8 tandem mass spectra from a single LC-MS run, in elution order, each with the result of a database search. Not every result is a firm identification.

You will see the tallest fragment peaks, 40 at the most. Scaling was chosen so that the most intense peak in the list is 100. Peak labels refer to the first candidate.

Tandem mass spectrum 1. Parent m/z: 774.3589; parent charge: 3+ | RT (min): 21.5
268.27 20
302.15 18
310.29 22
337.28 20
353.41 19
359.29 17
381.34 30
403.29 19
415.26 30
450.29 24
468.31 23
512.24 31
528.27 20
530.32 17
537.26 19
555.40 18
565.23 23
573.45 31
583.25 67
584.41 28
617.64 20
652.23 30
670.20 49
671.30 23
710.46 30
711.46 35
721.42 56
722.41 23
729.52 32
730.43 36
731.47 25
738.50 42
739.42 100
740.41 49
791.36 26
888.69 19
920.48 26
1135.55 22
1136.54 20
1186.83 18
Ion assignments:
530.32: y4
791.36: y6
920.48: y7
1135.55: y9
617.64: y10²⁺
888.69: y16²⁺
721.42: y19³⁺
403.29: b3
512.24: y4-H2O
528.27: b4-H2O
Candidate: C[Carbamidomethyl]NKE[Methyl]PAQTSGVSQENM[Oxidation]NLQR - 25% or C[Carbamidomethyl]NK[Methyl]EPAQTSGVSQENM[Oxidation]NLQR - 15% or anything else - 60%
These differ only in where the modification sits.

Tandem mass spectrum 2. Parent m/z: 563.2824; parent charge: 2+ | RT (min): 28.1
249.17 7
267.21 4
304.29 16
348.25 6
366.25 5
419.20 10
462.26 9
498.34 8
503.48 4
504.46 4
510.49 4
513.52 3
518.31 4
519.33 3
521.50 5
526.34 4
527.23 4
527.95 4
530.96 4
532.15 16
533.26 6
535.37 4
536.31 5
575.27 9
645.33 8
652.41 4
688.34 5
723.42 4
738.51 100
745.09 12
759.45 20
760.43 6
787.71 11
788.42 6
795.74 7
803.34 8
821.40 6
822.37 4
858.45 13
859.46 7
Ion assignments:
304.29: y2
419.20: y3
532.15: y4
645.33: y5
759.45: y6
858.45: y7
498.34: y8²⁺
366.25: b3
821.40: b7
249.17: b2-H2O
348.25: b3-H2O
462.26: b4-H2O
575.27: b5-H2O
688.34: b6-H2O
803.34: b7-H2O
533.26: y4+i
760.43: y6+i
859.46: y7+i
Candidate: EHVNLIDER at M+1 - 90%
Chemical formula: C47H77N15O17 | Order not fixed by the main ion series: E8-R9

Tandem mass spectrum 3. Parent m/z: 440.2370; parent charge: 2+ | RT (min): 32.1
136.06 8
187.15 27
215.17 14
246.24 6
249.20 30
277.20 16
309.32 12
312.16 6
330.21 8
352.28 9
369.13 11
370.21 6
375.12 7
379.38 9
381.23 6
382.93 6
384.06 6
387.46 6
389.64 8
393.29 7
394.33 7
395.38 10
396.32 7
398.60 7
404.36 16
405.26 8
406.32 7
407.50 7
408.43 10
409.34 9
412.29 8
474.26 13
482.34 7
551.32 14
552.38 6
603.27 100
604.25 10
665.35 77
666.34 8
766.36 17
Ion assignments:
404.36: y3
551.32: y4
665.35: y5
389.64: y6²⁺
215.17: b2
312.16: b3-NH3
187.15: a2
552.38: y4+i
666.34: y5+i
Candidate: TLNFQTR - 90%
Chemical formula: C38H62N12O12 | Mass error: -1.8 ppm | Order not fixed by the main ion series: Q5-R7

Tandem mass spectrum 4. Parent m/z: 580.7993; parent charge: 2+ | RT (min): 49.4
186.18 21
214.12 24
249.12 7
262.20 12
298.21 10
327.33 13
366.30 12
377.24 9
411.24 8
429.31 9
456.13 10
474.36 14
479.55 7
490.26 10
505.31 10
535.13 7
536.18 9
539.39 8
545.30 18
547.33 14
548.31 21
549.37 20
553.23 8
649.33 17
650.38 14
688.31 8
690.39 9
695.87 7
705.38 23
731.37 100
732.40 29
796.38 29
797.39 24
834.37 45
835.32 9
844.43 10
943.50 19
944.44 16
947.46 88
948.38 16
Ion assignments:
262.20: y2
377.24: y3
490.26: y4
705.38: y6
834.37: y7
947.46: y8
474.36: y8²⁺
214.12: b2
327.33: b3
456.13: b4
688.31: y6-NH3
186.18: a2
835.32: y7+i
948.38: y8+i
Candidate: [Carbamidomethyl]-GVIEQSLDSR - 65% or anything else - 35%

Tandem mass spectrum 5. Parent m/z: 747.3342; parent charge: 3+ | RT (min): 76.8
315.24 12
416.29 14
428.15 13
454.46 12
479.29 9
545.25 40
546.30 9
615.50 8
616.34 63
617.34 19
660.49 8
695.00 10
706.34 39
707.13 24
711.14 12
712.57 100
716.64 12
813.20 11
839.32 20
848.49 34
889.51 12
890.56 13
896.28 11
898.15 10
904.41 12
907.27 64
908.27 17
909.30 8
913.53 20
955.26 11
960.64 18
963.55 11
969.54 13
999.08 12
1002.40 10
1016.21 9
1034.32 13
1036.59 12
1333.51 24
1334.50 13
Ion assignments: no ion series assigned
Candidate: no peptide assigned

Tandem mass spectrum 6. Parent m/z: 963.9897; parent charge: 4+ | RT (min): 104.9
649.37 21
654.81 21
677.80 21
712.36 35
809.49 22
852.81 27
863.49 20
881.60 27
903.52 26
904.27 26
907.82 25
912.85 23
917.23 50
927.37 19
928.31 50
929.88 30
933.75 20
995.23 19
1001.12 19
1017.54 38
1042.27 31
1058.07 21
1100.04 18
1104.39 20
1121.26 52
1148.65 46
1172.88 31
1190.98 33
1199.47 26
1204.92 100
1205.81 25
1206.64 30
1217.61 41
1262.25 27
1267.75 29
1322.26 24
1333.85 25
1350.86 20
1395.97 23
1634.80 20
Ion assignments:
1042.27: y9
1148.65: b32³⁺
809.49: y7-H2O
903.52: b10-H2O
Candidate: MIMASSAAASISMITLRNLSRNHQSHQSTFLGFSR at M+2 - 60% or anything else - 40%

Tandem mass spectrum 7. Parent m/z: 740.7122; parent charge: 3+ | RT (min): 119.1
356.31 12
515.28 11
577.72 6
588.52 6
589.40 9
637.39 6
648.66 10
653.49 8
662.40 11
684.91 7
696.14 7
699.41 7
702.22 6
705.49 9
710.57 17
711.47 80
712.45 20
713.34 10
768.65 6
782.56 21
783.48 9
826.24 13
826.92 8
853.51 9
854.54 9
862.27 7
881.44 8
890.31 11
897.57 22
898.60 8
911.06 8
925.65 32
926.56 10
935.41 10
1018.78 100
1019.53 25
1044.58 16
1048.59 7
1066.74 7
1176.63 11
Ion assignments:
515.28: y4
711.47: y6
356.31: y6²⁺
782.56: y7
897.57: y8
1044.58: y9
768.65: y13²⁺
826.24: y14²⁺
890.31: y15²⁺
925.65: y16²⁺
1018.78: y18²⁺
935.41: b9
1048.59: b10
1176.63: b11
662.40: b12²⁺
853.51: b16²⁺
653.49: b12-H2O²⁺
881.44: y15-NH3²⁺ or y15-H2O²⁺
712.45: y6+i
783.48: y7+i
898.60: y8+i
Candidate: ALGEAQDDILQFDAPVLINR, carrying a sodium ion in place of a proton (+21.982 Da) at an undetermined site - 90%

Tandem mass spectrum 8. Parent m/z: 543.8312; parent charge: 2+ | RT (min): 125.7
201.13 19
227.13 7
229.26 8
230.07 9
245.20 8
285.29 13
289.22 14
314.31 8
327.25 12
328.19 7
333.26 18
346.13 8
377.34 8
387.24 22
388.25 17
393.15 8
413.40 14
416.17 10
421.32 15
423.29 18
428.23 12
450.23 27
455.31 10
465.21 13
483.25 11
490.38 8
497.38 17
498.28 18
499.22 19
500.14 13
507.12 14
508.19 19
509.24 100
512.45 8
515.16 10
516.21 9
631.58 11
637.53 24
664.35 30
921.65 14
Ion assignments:
393.15: y3
450.23: y4
664.35: y6
227.13: b2
423.29: b4
637.53: b6
921.65: b9
Candidate: LIPVTLGQVF - 98%
Chemical formula: C53H87N11O13 | Mass error: -0.6 ppm | Peptide ends: one end was not made by the enzyme | Order not fixed by the main ion series: P3-V4, T5-L6, Q8-V9

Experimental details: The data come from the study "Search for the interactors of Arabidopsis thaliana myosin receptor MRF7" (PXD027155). Species: Arabidopsis thaliana. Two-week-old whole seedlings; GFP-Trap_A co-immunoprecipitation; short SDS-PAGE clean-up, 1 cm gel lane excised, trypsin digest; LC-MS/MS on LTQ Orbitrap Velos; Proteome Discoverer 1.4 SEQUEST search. Conditions of this sample: strain: Col-0; material: whole seedlings; genotype: overexpression of GFP-ΔMRF7 (lacking DUF593); treatment: GFP-Trap pull-down; time: 2 weeks; medium: half-strength MS agar; extract: GFP-Trap co-immunoprecipitate, in-gel trypsin digest. The digest was prepared with trypsin. Setup: LTQ Orbitrap Velos, CID. MS2 resolution: low (0.5 m/z tolerance).